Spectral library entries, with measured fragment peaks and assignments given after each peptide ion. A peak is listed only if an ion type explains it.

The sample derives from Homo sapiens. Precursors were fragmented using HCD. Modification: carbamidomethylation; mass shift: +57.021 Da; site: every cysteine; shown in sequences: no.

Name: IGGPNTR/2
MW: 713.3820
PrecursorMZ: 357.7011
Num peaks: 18
143.119 2 a2
171.114 8 b2
175.120 7 y1
212.104 1 int(PN)
228.137 1 b3
244.138 8 y4^2
259.141 1 y2-17
264.134 1 y5-17^2
272.647 2 y5^2
276.168 5 y2
373.187 4 y3-17
390.213 9 y3
470.241 1 y4-17
487.267 9 y4
527.263 2 y5-17
544.289 26 y5
584.284 5 y6-17
601.310 100 y6
Confidence: very strong

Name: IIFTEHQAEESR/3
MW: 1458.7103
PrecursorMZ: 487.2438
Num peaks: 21
110.071 15 H immonium
120.081 13 F immonium
175.118 8 y1
199.181 85 a2
221.130 7 int(FT-28)
227.175 7 b2
249.098 10 int(EH-18)
249.125 8 int(FT)
262.151 31 y2
267.109 7 int(EH)
428.698 52 y7^2
484.218 18 y8-18^2
543.749 14 y9^2
591.273 39 y5
608.274 14 y10-18^2
608.768 17 y10-17^2
617.279 100 y10^2
673.816 13 y11^2
719.334 39 y6
856.393 15 y7
985.422 13 y8
Confidence: very strong

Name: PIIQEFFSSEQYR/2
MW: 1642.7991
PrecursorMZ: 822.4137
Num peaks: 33
120.082 14 F immonium
136.077 6 Y immonium
158.094 1 y1-17
175.121 8 y1
183.151 100 a2
211.146 85 b2
230.115 4 int(QE-28)
240.100 4 int(QE-18)
242.152 11 int(IQ)
258.111 8 int(QE)
321.158 3 y2-17
324.231 13 b3
338.185 4 y2
371.196 7 int(IQE)
387.168 2 int(QEF-18)
405.180 4 int(QEF)
434.279 2 b4-18
452.290 8 b4
466.245 15 y3
553.339 1 a5
581.335 6 b5
595.288 4 y4
651.798 4 y10-18^2
682.320 16 y5
751.343 1 y6-18
769.353 36 y6
916.425 40 y7
1063.494 47 y8
1174.534 8 y9-18
1192.541 33 y9
1303.575 14 y10-17
1320.596 27 y10
1433.685 25 y11
Confidence: very strong